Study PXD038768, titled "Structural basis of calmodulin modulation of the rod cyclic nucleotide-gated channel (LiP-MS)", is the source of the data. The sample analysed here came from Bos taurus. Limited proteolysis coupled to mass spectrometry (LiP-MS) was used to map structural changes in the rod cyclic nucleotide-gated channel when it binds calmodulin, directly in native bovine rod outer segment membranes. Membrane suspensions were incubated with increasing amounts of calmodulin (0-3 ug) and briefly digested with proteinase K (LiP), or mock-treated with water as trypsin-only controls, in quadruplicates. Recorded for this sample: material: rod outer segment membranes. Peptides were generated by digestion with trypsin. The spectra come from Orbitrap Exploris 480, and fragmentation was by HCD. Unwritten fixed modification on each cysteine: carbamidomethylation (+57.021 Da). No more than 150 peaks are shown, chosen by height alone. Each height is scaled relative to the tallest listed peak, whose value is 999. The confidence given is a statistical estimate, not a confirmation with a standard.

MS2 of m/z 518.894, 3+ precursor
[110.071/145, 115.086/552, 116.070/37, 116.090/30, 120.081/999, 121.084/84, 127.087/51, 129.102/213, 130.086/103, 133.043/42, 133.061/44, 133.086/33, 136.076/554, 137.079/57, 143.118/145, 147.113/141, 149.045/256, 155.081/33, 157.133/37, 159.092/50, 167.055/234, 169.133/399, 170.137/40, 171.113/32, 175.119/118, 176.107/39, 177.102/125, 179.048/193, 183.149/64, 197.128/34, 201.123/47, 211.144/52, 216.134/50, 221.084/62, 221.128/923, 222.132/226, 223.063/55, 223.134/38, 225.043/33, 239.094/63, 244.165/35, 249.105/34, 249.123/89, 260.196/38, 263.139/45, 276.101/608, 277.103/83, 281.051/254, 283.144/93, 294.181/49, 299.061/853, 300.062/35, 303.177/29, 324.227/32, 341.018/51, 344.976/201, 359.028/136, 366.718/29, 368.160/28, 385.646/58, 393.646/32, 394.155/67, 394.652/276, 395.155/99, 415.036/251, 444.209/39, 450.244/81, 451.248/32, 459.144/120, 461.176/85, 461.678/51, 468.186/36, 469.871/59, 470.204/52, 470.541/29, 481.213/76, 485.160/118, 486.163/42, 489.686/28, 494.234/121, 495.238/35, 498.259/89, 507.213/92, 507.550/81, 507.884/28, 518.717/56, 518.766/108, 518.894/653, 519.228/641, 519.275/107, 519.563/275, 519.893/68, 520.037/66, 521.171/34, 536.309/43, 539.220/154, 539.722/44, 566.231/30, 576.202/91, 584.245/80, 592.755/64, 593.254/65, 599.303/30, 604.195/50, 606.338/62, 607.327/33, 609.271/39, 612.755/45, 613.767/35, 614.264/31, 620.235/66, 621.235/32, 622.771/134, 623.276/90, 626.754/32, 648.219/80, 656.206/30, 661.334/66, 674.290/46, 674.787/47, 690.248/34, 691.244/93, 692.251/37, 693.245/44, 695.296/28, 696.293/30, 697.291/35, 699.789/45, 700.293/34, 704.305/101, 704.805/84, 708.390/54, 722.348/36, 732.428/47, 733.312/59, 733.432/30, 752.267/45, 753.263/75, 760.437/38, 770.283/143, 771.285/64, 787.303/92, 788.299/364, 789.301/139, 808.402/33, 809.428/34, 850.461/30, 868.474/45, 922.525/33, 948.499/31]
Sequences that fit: not identified
Neutral mass: 1553.660 Da